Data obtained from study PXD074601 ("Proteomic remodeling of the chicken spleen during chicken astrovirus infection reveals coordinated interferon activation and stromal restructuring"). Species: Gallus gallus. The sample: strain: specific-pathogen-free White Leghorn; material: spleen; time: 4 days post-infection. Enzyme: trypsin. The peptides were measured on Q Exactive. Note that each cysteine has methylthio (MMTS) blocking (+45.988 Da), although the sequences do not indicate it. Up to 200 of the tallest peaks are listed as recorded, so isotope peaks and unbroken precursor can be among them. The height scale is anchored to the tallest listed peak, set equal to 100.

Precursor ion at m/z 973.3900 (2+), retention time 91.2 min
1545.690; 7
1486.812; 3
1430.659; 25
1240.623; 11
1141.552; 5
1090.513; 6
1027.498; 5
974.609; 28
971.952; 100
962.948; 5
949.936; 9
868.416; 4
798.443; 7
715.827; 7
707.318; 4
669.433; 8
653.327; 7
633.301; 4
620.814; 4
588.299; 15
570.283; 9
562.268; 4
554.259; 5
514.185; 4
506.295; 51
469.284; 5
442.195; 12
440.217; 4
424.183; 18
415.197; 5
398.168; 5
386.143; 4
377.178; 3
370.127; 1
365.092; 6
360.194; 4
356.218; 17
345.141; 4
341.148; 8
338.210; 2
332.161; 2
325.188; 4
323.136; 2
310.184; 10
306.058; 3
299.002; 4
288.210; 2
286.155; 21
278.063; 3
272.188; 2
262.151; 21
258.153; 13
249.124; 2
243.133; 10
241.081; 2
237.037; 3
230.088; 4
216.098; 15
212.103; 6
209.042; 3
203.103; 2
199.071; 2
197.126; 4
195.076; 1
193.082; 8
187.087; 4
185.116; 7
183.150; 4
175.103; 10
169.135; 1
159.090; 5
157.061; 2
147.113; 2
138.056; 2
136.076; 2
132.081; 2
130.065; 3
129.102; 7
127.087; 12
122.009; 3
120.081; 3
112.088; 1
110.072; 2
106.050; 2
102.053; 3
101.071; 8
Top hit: KQETTPINDNVSQCCSS
Certainty: 85%
Modified residues: only the fixed ones
Calculated monoisotopic mass: 1944.7686 Da
Precursor error: -1.6 ppm
Cleavages seen: 7 of 16
Protein match: Albumin (ALB, A0A8V0XJ14)
Position in protein: 491-507
Species: Gallus gallus
Measured neutral mass: 1944.765 Da
Ion assignments: immonium Q at 101.071 | y1+ at 106.050 | y2+ at 193.082 | b10-H2O++ at 562.268 | b5-H2O+ at 570.283 | b5+ at 588.299 | b11++ at 620.814 | b7+ at 798.443 | b9+ at 1027.498 | b10+ at 1141.552 | b11+ at 1240.623